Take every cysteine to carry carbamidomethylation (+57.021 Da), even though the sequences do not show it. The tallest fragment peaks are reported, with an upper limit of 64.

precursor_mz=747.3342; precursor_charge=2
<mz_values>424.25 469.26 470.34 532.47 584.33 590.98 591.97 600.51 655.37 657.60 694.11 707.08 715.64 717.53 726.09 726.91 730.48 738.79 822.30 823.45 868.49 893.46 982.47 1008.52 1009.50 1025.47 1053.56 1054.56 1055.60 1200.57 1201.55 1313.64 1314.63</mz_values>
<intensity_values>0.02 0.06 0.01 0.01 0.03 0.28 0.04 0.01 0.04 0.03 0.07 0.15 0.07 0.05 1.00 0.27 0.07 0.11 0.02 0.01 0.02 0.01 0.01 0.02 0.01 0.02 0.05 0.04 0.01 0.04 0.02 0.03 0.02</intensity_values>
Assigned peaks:
y_3 +YMR: 469.26
y_4 +D: 584.33
y_5 +A: 655.37
y_7 +NV: 868.49
y_9 +GQ: 1053.56
y_10 +M[Oxidation]: 1200.57
y_11 +I: 1313.64
y_11^2: 657.60
b_9: 1025.47
b_8-NH3: 893.46
b_9-NH3: 1008.52
b_9-NH3 13C: 1009.50
y_9 13C: 1054.56
y_10 13C: 1201.55
y_11 13C: 1314.63
Peptide: [Carbamyl]-HIM[Oxidation]GQNVADYMR
Confidence: toss-up
Next best: none
Observed mass: 1492.654 Da

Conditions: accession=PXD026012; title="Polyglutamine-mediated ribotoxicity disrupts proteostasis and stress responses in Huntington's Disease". Species in the dataset: Homo sapiens and Mus musculus. The study asks how polyglutamine-expanded huntingtin disrupts translation, leading to ribosome pausing, collisions and eIF5A depletion in Huntington's disease models. Proteomics was done on isolated polysomes, including RNase-digested polysomes, and on detergent-resistant aggregate fractions from HD mouse brain and cultured cells. Sample details: method: CID, ion trap MS/MS peak list (MaxQuant). enzyme=trypsin. The fragment scans are low resolution (about ±0.5 m/z).